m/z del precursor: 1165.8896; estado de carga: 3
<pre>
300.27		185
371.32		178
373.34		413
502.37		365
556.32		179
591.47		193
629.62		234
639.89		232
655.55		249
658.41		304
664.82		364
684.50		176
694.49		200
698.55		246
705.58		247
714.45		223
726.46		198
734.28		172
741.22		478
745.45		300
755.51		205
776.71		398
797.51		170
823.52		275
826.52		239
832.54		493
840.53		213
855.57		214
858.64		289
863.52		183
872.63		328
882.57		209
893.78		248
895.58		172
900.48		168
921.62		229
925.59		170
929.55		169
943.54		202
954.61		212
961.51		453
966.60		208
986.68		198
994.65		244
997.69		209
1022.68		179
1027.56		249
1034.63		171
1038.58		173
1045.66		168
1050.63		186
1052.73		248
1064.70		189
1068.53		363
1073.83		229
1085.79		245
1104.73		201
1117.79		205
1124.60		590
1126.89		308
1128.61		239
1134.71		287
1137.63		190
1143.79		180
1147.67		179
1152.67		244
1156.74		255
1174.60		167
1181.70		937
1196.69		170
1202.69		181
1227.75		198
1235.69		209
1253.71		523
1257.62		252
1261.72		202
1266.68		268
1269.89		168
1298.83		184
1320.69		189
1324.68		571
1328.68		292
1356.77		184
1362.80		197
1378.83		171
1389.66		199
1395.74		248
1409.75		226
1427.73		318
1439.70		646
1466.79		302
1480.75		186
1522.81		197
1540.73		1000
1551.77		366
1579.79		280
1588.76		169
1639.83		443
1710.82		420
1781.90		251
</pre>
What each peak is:
373.34 → y3+ +PTR
502.37 → y4+ +E
658.41 → y6+ +GV
745.45 → y7+ +S
832.54 → y8+ +S
961.51 → y9+ +E
1124.60 → y10+ +Y
1253.71 → y11+ +E
1324.68 → y12+ +A
1439.70 → y13+ +D
1540.73 → y14+ +T
1639.83 → y15+ +V
1710.82 → y16+ +A
1781.90 → y17+ +A
300.27 → b2+ +WI
684.50 → b6+
755.51 → b7+ +A
826.52 → b8+ +A
954.61 → b10+ +GA
1068.53 → b11+ +N
1181.70 → b12+ +L
1409.75 → b14+ +PM
1480.75 → b15+ +A
1551.77 → b16+ +A
776.71 → b16++
893.78 → b18++ +YA
943.54 → y9-H2O+
1050.63 → b11-H2O+
1261.72 → b13-NH3+
855.57 → a9+
Interpretation: WIGMPVAAGANLPMAAYAAVTDAEYESSGVEPTR, probability 0.99
Formula: C154H235N39O50S2; Monoisotopic mass: 3494.6486 Da; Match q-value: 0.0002; Observed mass: 3494.647 Da; Residues whose order the peaks leave open: W1-I2, G3-V6, G9-A10, P13-M14, G29-V30, P32-R34

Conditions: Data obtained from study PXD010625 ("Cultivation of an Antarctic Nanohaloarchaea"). Experimental condition: run type: fraction series; organism: Candidatus Nanohaloarchaeum antarcticus with Halorubrum lacusprofundi (enrichment co-culture); material: cells (whole cell protein extract); extract: SDS-PAGE gel slice, in-gel trypsin digest; fraction: gel slice below 52 kDa. Enzyme used for proteolysis: trypsin. Instrument | Orbitrap Fusion Lumos. Expect fragment mass errors of up to 0.5 m/z.